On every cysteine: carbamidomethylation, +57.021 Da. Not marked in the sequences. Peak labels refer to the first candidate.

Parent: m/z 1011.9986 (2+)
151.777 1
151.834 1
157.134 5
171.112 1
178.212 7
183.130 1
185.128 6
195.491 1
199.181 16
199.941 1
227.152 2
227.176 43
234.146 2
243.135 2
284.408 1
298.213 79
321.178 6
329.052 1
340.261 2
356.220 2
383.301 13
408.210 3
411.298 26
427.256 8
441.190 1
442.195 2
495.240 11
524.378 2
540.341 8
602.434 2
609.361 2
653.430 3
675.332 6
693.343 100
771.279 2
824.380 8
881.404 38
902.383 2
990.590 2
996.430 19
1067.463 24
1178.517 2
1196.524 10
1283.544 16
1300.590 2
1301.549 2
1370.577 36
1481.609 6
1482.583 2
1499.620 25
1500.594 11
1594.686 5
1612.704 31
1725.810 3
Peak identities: 234.146 y2 +SK, 321.178 y3 +S, 408.210 y4 +S, 495.240 y5 +S, 693.343 y7 +PT, 824.380 y8 +M, 881.404 y9 +G, 996.430 y10 +D, 1067.463 y11 +A, 1283.544 y13 +SE, 1370.577 y14 +S, 1499.620 y15 +E, 1612.704 y16 +I, 227.176 b2 +LL, 298.213 b3 +A, 411.298 b4 +I, 524.378 b5 +I, 653.430 b6 +E, 675.332 y7-H2O, 1481.609 y15-H2O, 1482.583 y15-NH3, 1594.686 y16-H2O, 199.181 a2, 383.301 a4, 157.134 LA-CO internal, 185.128 LA internal, 243.135 IE internal, 356.220 IIE internal, 427.256 AIIE internal
Rank 1: LLAIIESSEADGMPTSSSSK (99%)
PTMs: none
Formula: C84H143N21O34S
Theoretical neutral mass: 2021.9827 Da
Precursor mass error: -0.0 ppm
Intensity explained: 88%
Bond coverage: 15 of 19
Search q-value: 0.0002
Source protein: Tudor domain-containing protein 7 (LOC113496904, A0A7E5VUS5)
Organism: Trichoplusia ni

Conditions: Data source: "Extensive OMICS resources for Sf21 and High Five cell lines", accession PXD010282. The study covers Spodoptera frugiperda and Trichoplusia ni. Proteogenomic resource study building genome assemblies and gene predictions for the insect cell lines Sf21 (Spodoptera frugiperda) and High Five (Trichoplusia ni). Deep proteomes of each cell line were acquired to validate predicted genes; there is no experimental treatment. The protein sample was treated with trypsin for digestion. Fragment m/z values are singly charged equivalents where a charge could be assigned, and as recorded otherwise.